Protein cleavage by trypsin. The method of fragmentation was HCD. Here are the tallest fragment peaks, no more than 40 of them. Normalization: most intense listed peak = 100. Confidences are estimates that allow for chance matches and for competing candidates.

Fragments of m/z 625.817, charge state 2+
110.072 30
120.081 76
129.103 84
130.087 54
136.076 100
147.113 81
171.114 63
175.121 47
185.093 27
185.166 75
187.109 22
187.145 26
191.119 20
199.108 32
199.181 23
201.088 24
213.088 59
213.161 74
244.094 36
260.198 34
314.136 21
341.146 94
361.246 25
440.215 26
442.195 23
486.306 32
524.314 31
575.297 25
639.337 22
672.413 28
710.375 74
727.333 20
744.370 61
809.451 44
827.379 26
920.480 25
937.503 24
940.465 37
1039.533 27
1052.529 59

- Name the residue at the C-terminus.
  Lysine, written K.

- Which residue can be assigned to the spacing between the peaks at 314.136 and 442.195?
  The two peaks differ by 128.059; this matches glutamine (Q), residue mass 128.059.

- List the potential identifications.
  TPDQVADYTLK
Est. probability: 99%

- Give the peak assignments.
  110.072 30 unassigned
120.081 76 unassigned
129.103 84 y1-H2O
130.087 54 y1-NH3
136.076 100 Y immonium
147.113 81 y1
171.114 63 a2
175.121 47 unassigned
185.093 27 internal PD-CO
185.166 75 unassigned
187.109 22 unassigned
187.145 26 unassigned
191.119 20 unassigned
199.108 32 b2
199.181 23 unassigned
201.088 24 unassigned
213.088 59 internal PD
213.161 74 unassigned
244.094 36 internal DQ
260.198 34 y2
314.136 21 b3
341.146 94 internal PDQ
361.246 25 y3
440.215 26 internal PDQV
442.195 23 b4
486.306 32 unassigned
524.314 31 y4
575.297 25 y10²⁺
639.337 22 y5
672.413 28 unassigned
710.375 74 y6
727.333 20 b7
744.370 61 unassigned
809.451 44 y7
827.379 26 unassigned
920.480 25 y8-NH3
937.503 24 y8
940.465 37 unassigned
1039.533 27 unassigned
1052.529 59 y9

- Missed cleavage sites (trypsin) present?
  Count: 0.

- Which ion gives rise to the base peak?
  The m/z 136.076 peak is Y immonium, meaning the immonium ion of tyrosine.

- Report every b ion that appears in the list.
  b2, b3, b4 and b7.